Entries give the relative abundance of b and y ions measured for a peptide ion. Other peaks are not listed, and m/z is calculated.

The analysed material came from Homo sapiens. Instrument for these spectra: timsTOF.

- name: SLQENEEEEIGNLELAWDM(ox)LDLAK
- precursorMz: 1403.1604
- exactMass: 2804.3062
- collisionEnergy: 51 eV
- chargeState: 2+
mass/charge  INTENSITY [%]  annotation
821.41  100  y7
1078.52  66  y9
1088.44  43  b9
1191.61  91  y10
1433.73  56  y12
1485.67  59  b13
1604.80  59  y14
1614.71  66  b14

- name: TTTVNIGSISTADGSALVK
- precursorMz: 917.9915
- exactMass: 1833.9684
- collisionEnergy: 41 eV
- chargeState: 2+
mass/charge  INTENSITY [%]  annotation
246.18  36  y2
304.15  63  b3
359.27  32  y3
403.22  29  b4
430.30  43  y4
517.26  26  b5
517.33  26  y5
574.36  11  y6
630.35  100  b6
687.37  23  b7
689.38  38  y7
760.42  13  y8
774.40  24  b8
861.47  34  y9
887.48  10  b9
948.50  45  y10
974.52  11  b10
1061.58  10  y11
1148.62  36  y12
1205.64  49  y13
1318.65  32  b14
1318.72  39  y14
1432.76  12  y15

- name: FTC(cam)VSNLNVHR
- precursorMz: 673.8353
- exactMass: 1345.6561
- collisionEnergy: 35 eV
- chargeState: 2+
mass/charge  INTENSITY [%]  annotation
249.12  33  b2
312.18  100  y2
525.29  51  y4
638.37  52  y5
709.30  50  b6
752.42  76  y6
839.45  32  y7
938.52  37  y8
1098.55  41  y9
1172.55  45  b10
1199.59  23  y10

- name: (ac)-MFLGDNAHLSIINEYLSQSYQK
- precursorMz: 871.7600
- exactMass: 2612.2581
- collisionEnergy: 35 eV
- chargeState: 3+
mass/charge  INTENSITY [%]  annotation
275.17  39  y2
321.13  30  b2
427.22  55  y7++
434.21  100  b3
438.23  25  y3
491.23  74  b4
508.76  55  y8++
521.24  71  b9++
525.27  24  y4
564.76  81  b10++
621.30  24  b11++
653.33  34  y5
677.84  64  b12++
734.87  93  b13++
740.36  97  y6
743.38  49  y12++
799.39  52  b14++
853.44  73  y7
880.92  35  b15++
911.97  85  y15++
937.46  58  b16++
980.98  62  b17++
1004.51  53  y17++
1016.50  36  y8
1045.01  58  b18++
1062.02  53  y18++
1088.52  39  b19++
1090.53  96  y19++
1128.51  37  b10
1145.55  48  y9
1147.08  73  y20++
1220.61  28  y21++
1234.08  55  b21++
1241.60  28  b11
1259.59  36  y10
1354.68  27  b12
1372.67  17  y11

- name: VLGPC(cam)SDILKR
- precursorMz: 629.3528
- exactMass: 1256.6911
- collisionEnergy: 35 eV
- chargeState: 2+
mass/charge  INTENSITY [%]  annotation
213.16  19  b2
303.21  44  y2
367.23  25  b4
416.30  38  y3
527.26  18  b5
529.38  100  y4
644.41  64  y5
731.44  100  y6
842.41  21  b8
891.47  37  y7
988.52  60  y8
1045.55  65  y9
1158.63  14  y10

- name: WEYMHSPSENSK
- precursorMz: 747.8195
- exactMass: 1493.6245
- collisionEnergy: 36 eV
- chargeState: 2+
mass/charge  INTENSITY [%]  annotation
316.13  59  b2
348.19  30  y3
477.23  62  y4
479.19  46  b3
564.26  32  y5
610.23  30  b4
661.32  100  y6
747.29  49  b5
748.35  45  y7
834.32  77  b6
885.41  48  y8
1016.45  32  y9
1018.41  50  b8
1147.45  21  b9
1179.51  46  y10
1261.49  17  b10
1348.53  47  b11

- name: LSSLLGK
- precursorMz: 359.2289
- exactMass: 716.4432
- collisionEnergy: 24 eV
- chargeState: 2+
mass/charge  INTENSITY [%]  annotation
204.13  15  y2
288.16  29  b3
317.22  33  y3
401.24  16  b4
430.30  10  y4
604.37  100  y6

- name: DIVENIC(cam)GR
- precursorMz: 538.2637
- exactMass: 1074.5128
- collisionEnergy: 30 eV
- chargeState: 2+
mass/charge  INTENSITY [%]  annotation
229.12  16  b2
232.14  3  y2
328.19  11  b3
392.17  15  y3
457.23  7  b4
505.26  9  y4
571.27  7  b5
619.30  69  y5
684.36  2  b6
748.34  100  y6
844.39  3  b7
847.41  77  y7
960.49  4  y8